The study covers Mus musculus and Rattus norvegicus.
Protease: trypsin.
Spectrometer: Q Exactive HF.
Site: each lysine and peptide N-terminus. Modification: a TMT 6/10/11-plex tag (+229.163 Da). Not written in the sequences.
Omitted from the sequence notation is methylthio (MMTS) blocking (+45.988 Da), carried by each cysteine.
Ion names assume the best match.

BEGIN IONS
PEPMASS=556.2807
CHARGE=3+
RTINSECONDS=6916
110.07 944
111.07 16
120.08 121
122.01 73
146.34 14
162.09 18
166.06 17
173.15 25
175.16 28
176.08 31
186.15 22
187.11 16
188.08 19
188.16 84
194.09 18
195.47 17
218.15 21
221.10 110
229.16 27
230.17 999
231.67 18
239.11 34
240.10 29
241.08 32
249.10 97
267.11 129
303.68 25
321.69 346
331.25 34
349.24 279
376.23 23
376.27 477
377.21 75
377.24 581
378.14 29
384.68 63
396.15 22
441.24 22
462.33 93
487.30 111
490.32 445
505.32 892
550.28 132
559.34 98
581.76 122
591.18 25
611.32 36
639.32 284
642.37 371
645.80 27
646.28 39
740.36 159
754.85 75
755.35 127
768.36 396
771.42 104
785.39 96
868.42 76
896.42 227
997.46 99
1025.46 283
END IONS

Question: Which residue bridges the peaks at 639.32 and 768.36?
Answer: Spacing 129.04 -> glutamate (E), residue mass 129.04.

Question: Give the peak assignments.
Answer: 376.27 -> y1, 505.32 -> y2, 642.37 -> y3, 321.69 -> y3 2+, 771.42 -> y4, 645.80 -> y8 2+, 377.24 -> b1, 490.32 -> b2, 639.32 -> b3, 768.36 -> b4, 896.42 -> b5, 1025.46 -> b6, 581.76 -> b7 2+, 646.28 -> b8 2+, 487.30 -> y2-H2O, 377.21 -> y4-H2O 2+, 441.24 -> y5-H2O 2+, 349.24 -> a1, 462.33 -> a2, 611.32 -> a3, 740.36 -> a4, 868.42 -> a5, 997.46 -> a6, 550.28 -> p-H2O 3+, 239.11 -> internal EH-CO, 249.10 -> internal EH-H2O, 267.11 -> internal EH, 378.14 -> internal EHE-H2O, 396.15 -> internal EHE, 110.07 -> H immonium, 120.08 -> F immonium, 230.17 -> tag ion

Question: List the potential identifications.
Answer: FICEQEHEK, probability 0.99

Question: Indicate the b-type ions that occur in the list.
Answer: b1, b2, b3, b4, b5, b6, b7 and b8.

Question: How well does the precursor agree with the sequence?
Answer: The calculated value is m/z 556.2826, and the resulting error is -3.5 ppm.

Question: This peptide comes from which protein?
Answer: Heat shock protein 105 kDa (Hsph1, Q61699, Mus musculus), residues 657 to 665; number of other genes with the same peptide: 1.

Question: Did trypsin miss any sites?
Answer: Zero.